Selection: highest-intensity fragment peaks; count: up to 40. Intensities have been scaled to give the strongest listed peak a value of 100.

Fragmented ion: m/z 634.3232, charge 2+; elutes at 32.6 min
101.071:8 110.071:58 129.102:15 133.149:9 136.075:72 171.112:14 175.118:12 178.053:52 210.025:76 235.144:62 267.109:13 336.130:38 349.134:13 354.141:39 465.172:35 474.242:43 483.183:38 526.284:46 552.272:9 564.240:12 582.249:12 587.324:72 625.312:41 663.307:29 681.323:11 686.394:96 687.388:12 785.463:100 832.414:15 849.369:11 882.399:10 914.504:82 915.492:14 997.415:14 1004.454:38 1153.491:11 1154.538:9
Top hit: ESHEVVLANGGR
Confidence: very strong
Chemical formula: C52H86N18O19
Calculated monoisotopic mass: 1266.6317 Da
Share of listed intensity explained: 63%
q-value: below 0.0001
Protein: VOC domain-containing protein (RAM_13775, A0A9R0NV81)
Residues: 86-97
Organism: Amycolatopsis mediterranei
Residues the ladder does not order: E1-S2, A8-G11
Peak labels:
785.463	y(8)
686.394	y(7)
914.504	y(9)
587.324	y(6)
110.071	Imm-H
526.284	y(10)++
474.242	y(5)
625.312	parent-H2O++
354.141	b(3)
336.130	b(3)-H2O
483.183	b(4)
465.172	b(4)-H2O
663.307	b(6)-H2O
267.109	internal HE
582.249	b(5)
175.118	y(1)
564.240	b(5)-H2O
681.323	b(6)

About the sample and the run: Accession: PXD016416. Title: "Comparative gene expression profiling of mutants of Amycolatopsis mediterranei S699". Source organism: Amycolatopsis mediterranei S699. Conditions of this sample: material: cells. Protein cleavage by trypsin. Instrument used: Q Exactive.